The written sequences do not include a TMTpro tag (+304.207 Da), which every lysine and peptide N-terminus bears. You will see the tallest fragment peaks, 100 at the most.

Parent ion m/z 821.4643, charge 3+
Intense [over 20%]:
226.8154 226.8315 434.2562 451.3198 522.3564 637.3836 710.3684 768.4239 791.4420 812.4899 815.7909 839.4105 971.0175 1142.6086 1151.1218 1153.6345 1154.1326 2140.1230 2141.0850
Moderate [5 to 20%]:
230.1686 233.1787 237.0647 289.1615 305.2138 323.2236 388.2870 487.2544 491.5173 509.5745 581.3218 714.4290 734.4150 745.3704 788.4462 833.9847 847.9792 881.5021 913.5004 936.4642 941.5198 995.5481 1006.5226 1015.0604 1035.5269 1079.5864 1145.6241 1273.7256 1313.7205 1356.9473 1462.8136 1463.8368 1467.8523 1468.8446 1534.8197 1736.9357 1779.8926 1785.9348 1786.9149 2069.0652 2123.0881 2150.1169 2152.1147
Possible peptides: {"EFEEPVKNLMDAK": "very high, 99%"}
Cleavages seen: 12 of 12; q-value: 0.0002; From protein: S1 motif domain-containing protein (Bd0954, Q6MPA5); Species: Bdellovibrio bacteriovorus
Fragment annotation: 305.2138 -> intact tag; 434.2562 -> b1; 451.3198 -> y1; 522.3564 -> y2; 581.3218 -> b2; 637.3836 -> y3; 710.3684 -> b3; 714.4290 -> y7^2; 734.4150 -> b7^2; 768.4239 -> y4; 791.4420 -> b8^2; 812.4899 -> y9^2; 815.7909 -> parent-NH3^3; 839.4105 -> b4; 847.9792 -> b9^2; 881.5021 -> y5; 913.5004 -> b10^2; 936.4642 -> b5; 941.5198 -> y11^2; 971.0175 -> b11^2; 995.5481 -> y6; 1006.5226 -> b12^2; 1015.0604 -> y12^2; 1035.5269 -> b6; 1467.8523 -> b7; 1468.8446 -> b7 M+1

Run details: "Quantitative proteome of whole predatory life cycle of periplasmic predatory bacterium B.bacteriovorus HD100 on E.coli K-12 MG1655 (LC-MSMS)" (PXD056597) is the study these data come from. Species: Bdellovibrio bacteriovorus HD100. Conditions of this sample: strain: HD100 and K-12 MG1655; material: cell pellet; genotype: wild type; medium: Ca/HEPES buffer. Cleavage enzyme: trypsin. Instrument for these spectra: Orbitrap Fusion Lumos.